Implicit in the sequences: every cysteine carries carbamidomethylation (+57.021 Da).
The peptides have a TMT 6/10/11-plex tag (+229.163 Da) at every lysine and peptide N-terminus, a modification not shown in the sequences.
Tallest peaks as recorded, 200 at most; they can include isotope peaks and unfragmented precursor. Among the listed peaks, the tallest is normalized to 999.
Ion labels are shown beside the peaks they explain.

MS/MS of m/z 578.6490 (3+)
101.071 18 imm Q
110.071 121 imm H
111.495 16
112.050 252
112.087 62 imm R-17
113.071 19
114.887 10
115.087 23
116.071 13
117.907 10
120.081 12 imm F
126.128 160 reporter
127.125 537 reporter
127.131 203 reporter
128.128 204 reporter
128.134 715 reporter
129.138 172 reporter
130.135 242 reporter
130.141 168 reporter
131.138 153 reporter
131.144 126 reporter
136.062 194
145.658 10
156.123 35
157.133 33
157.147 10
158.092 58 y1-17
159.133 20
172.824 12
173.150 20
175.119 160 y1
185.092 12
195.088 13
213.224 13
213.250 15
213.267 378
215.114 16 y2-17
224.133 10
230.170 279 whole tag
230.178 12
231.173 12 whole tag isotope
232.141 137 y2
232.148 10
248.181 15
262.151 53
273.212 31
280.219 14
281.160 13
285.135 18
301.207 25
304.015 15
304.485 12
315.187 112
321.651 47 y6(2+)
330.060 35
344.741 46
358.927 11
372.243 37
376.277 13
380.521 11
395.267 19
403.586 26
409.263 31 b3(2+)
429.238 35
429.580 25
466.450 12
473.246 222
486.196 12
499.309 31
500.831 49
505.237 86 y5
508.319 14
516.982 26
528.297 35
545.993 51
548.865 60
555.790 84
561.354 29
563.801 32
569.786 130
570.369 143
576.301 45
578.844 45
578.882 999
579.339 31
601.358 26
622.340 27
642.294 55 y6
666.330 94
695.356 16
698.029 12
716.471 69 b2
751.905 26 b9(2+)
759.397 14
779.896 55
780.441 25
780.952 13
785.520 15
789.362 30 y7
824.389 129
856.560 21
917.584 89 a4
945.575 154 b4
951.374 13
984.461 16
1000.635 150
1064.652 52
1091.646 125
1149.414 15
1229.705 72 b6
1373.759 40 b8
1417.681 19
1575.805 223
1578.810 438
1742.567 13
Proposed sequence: KETQFHGSEGR
Assignment confidence: firm, 99%
Formula: C69[13C]8H122N20[15N]2O23
Mass error: -0.6 ppm
Share of listed intensity explained: 45%
Bond coverage: 8 of 10
Source protein: Elongator complex protein 1 (ELP1, O95163)
Location: 166-176
Organism: Homo sapiens
Precursor neutral mass: 1732.925 Da

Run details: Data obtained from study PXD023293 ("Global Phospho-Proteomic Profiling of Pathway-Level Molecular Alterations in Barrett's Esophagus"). The sample was prepared from Homo sapiens. Recorded for this sample: material: esophageal biopsy; multiplexed: Barrett's esophagus, paired adjacent normal and non-Barrett's control biopsies. Proteins were cut into peptides with trypsin. Source instrument: Q Exactive HF-X. Processing: isotope clusters collapsed and converted to charge 1; other peaks left as measured.